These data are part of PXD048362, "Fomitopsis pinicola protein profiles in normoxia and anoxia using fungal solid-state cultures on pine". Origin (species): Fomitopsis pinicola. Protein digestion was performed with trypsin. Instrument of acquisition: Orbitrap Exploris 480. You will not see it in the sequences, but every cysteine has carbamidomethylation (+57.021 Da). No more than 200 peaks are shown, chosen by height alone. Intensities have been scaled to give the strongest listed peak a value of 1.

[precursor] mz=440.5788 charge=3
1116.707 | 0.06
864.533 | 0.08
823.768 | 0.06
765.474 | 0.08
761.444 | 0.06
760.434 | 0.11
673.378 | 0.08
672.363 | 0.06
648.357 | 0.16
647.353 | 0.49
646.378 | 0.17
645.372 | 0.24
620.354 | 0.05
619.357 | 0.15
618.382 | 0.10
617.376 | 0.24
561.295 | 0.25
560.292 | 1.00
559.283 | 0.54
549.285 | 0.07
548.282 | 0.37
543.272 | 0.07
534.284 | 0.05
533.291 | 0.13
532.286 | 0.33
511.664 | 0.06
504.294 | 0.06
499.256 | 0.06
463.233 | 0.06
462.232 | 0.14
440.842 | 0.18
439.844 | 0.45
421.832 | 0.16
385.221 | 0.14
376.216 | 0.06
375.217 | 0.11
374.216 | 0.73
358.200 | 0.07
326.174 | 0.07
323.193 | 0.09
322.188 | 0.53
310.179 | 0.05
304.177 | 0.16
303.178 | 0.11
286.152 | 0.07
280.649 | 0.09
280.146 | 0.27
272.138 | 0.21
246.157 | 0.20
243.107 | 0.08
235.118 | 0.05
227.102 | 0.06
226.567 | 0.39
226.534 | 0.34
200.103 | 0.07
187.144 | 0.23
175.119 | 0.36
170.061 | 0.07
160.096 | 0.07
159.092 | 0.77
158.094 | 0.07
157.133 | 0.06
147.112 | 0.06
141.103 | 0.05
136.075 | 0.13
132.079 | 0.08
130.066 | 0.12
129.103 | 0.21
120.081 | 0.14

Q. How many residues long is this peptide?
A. 11 residues.

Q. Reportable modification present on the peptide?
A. Negative.

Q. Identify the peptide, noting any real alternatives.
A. AIHPEVLWAQR (confidence 0.99)

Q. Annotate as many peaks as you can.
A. 175.119 y1, 303.178 y2, 374.216 y3, 560.292 y4, 673.378 y5, 322.188 b3, 548.282 b5, 647.353 b6, 760.434 b7, 158.094 y1-NH3, 286.152 y2-NH3, 543.272 y4-NH3, 272.138 y4-NH3++, 304.177 b3-H2O, 157.133 a2, 619.357 a6, 200.103 int AQ, 227.102 int PE, 235.118 int HP, 326.174 int PEV, 463.233 int HPEV, 159.092 imm(W), 160.096 imm(W) isotope, 323.193 b3 isotope, 375.217 y3 isotope, 549.285 b5 isotope, 561.295 y4 isotope, 648.357 b6 isotope, 761.444 b7 isotope

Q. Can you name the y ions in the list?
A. y1, y2, y3, y4 and y5.

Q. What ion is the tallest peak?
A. At m/z 560.292: y4, corresponding to the last 4 residues (WAQR), charge 1+.